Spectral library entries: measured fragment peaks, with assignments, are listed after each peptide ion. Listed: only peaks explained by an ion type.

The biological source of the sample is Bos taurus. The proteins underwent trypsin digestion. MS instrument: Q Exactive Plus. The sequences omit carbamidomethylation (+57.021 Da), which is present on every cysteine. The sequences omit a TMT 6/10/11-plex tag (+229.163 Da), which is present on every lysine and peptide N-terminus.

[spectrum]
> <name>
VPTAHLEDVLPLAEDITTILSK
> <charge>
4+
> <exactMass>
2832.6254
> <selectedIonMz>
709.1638
M/Z          Int.         annotation
======================================
546.797      100.0        b8²⁺
596.331      88.4         b9²⁺
463.306      80.7         y2
652.873      78.7         b10²⁺
576.390      73.8         y3
376.275      41.3         y1
526.250      34.8         internal-PLAED
368.220      28.0         b5²⁺
915.493      24.0         b15²⁺
110.071      22.7         imm. H
1304.737     22.4         b10
689.474      17.9         y4
211.144      17.5         internal-LP
757.940      17.3         b12²⁺
230.170      16.8         cleaved tag
183.149      16.3         internal-LP-CO
598.375      16.1         b4
489.283      15.0         b7²⁺
316.113      14.5         internal-AED
701.398      12.0         b11²⁺
424.762      12.0         b6²⁺
790.521      11.6         y5
329.237      11.2         b1
282.180      11.0         internal-PLA
201.123      10.8         internal-LS
1191.656     9.4          b9
201.087      9.2          internal-AE
891.568      9.0          y6
411.223      8.4          internal-PLAE
1092.586     7.8          b8
735.434      7.4          b5
245.076      6.9          internal-ED
639.332      5.6          internal-PLAEDI
793.459      5.4          b13²⁺
Certainty: almost certain, 99%

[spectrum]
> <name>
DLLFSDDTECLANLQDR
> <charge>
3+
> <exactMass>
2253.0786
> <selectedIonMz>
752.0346
M/Z          Int.         annotation
======================================
230.170      100.0        cleaved tag
120.081      85.9         imm. F
571.364      78.5         b3
716.367      59.2         y6
175.118      54.0         y1
718.434      47.2         b4
458.281      36.8         b2
133.043      31.8         imm. C(cam)
645.329      28.5         y5
989.479      28.2         y8
345.196      27.9         b1
1035.519     27.4         b7
102.055      26.6         imm. E
829.452      26.4         y7
920.498      18.7         b6
418.204      17.5         y3
101.071      16.2         imm. Q
531.288      15.6         y4
Certainty: almost certain, 99%

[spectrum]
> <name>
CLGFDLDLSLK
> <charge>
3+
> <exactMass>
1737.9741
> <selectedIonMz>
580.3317
M/Z          Int.         annotation
======================================
376.276      100.0        y1
230.170      83.2         cleaved tag
120.081      68.0         imm. F
822.399      60.3         b5
576.390      49.5         y3
489.360      48.9         y2
201.123      30.0         internal-LS
560.304      27.0         b3
390.200      26.5         b1
503.279      23.1         b2
1050.498     20.5         b7
173.128      18.4         internal-LS-CO
229.117      17.2         internal-DL
935.485      12.2         b6
804.490      12.0         y5
689.479      10.1         y4
183.113      9.2          internal-LS-H2O
133.043      9.1          imm. C(cam)
707.378      8.5          b4
Certainty: almost certain, 99%

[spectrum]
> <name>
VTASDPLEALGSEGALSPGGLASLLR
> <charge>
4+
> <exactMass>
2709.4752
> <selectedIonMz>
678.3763
M/Z          Int.         annotation
======================================
703.380      100.0        b5
883.535      46.1         y9
230.170      29.5         cleaved tag
786.485      23.1         y8
473.326      22.5         a3
970.572      21.4         y10
442.270      17.8         y9²⁺
913.505      15.6         b7
102.055      15.2         imm. E
340.186      15.0         internal-PLE
559.354      13.7         y5
800.428      12.8         b6
175.119      12.6         y1
488.315      12.0         y4
1113.584     11.1         b9
212.102      10.8         internal-PGG
185.091      10.5         internal-SP
430.283      10.4         b2
1083.640     9.8          y11
329.237      8.6          b1
155.081      8.2          internal-PG
Certainty: almost certain, 99%

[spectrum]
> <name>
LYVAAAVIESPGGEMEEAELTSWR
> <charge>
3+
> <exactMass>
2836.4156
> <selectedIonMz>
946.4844
M/Z          Int.         annotation
======================================
818.496      100.0        b6
747.458      65.1         b5
917.565      58.3         b7
676.423      35.9         b4
230.170      35.0         cleaved tag
605.386      27.9         b3
136.075      27.9         imm. Y
1591.707     26.8         y14
341.144      23.4         internal-PGGE
175.119      19.1         y1
506.319      18.6         b2
991.477      17.8         y8
159.091      16.6         imm. W
862.445      16.3         y7
212.102      15.7         internal-PGG
448.229      15.6         y3
662.357      13.2         y5
549.274      13.1         y4
1120.526     11.9         y9
1251.565     11.7         y10
155.081      11.5         internal-PG
343.254      11.2         b1
243.134      10.1         internal-IE
1494.642     9.9          y13
1159.685     9.7          b9
796.350      9.0          y14²⁺
791.399      7.9          y6
1030.642     7.8          b8
215.138      7.4          internal-LT
Certainty: highly likely, 90%

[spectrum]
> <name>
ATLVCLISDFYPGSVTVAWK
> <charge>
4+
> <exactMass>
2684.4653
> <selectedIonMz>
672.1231
M/Z          Int.         annotation
======================================
376.274      100.0        y1
120.081      96.1         imm. F
633.392      79.4         y3
614.404      68.3         b4
133.043      62.3         imm. C(cam)
562.354      62.3         y2
774.433      60.0         b5
230.170      58.9         cleaved tag
136.075      58.8         imm. Y
887.513      47.4         b6
515.338      41.9         b3
224.102      27.2         internal-PGS-H2O
159.091      26.1         imm. W
242.112      22.9         internal-PGS
833.499      22.8         y5
1202.666     22.0         b9
402.254      19.6         b2
201.122      13.6         internal-IS
Certainty: almost certain, 99%